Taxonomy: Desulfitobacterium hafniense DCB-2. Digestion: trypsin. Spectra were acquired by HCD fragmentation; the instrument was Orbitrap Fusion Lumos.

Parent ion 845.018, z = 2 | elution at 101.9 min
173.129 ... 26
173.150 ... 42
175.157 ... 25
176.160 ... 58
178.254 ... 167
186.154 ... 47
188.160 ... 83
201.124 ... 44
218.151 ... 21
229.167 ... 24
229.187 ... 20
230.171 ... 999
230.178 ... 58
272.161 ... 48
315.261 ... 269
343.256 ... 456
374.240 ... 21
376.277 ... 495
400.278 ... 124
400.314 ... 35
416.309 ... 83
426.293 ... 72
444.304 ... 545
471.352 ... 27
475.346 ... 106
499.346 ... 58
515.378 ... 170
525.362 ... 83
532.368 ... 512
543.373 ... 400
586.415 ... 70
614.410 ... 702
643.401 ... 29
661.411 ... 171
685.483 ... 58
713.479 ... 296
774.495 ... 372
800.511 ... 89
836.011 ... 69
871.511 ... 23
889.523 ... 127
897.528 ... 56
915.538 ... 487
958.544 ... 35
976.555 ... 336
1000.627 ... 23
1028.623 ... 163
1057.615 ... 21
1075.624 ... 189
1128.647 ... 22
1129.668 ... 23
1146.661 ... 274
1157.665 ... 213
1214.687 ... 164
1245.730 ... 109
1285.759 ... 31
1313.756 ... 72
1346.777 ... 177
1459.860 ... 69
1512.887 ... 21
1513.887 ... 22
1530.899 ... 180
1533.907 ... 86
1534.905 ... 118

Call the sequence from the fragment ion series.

Neutral mass 1688.021 Da (precursor m/z 845.018, 2+).

Start at 19.018 (water plus a proton) and follow the y series from the C-terminus:
y1 376.277: +357.259 = K(+229.16)
y2 475.346: +99.069 = V
y3 532.368: +57.022 = G
y4 661.411: +129.043 = E
y5 774.495: +113.084 = L/I
y6 889.523: +115.028 = D
y7 976.555: +87.032 = S
y8 1075.624: +99.069 = V
y9 1146.661: +71.037 = A
y10 1245.730: +99.069 = V
y11 1346.777: +101.047 = T
The gap from the last y ion to the whole peptide (MH+) is 342.25, which corresponds to L/I with the terminal +229.16

b series, N-terminal end first, starting from the mass of a proton (1.007):
b1 343.256: +342.249 = L/I with the terminal +229.16
b2 444.304: +101.048 = T
b3 543.373: +99.069 = V
b4 614.410: +71.037 = A
b5 713.479: +99.069 = V
b6 800.511: +87.032 = S
b7 915.538: +115.027 = D
b8 1028.623: +113.085 = L/I
b9 1157.665: +129.042 = E
b10 1214.687: +57.022 = G
b11 1313.756: +99.069 = V
Beyond the last b ion, up to the whole peptide (MH+, less water): 357.26 = K(+229.16)

(tmt)-LTVAVSDLEGVK(tmt) is the matched peptide, and its calculated mass is 1688.013 Da. The ladders do not distinguish L from I.

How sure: 0.99
Peaks accounted for:
230.17 tag ion
614.41 b4
444.30 b2
532.37 y3
376.28 y1
915.54 b7
343.26 b1
543.37 b3
774.50 y5
976.56 y7
713.48 b5
1146.66 y9
315.26 a1
1157.67 b9
1075.62 y8
1346.78 y11
661.41 y4
515.38 a3
1214.69 b10
1028.62 b8
889.52 y6
1245.73 y10
475.35 y2
800.51 b6
416.31 a2
525.36 b3-H2O
1313.76 b11
426.29 b2-H2O
586.42 a4
836.01 prec-H2O(2+)
685.48 a5
897.53 b7-H2O
272.16 TVA internal
201.12 TV internal
958.54 y7-H2O
1285.76 a11
643.40 y4-H2O
173.13 TV-CO internal
1000.63 a8
871.51 y6-H2O
1129.67 a9
1128.65 y9-H2O
1057.62 y8-H2O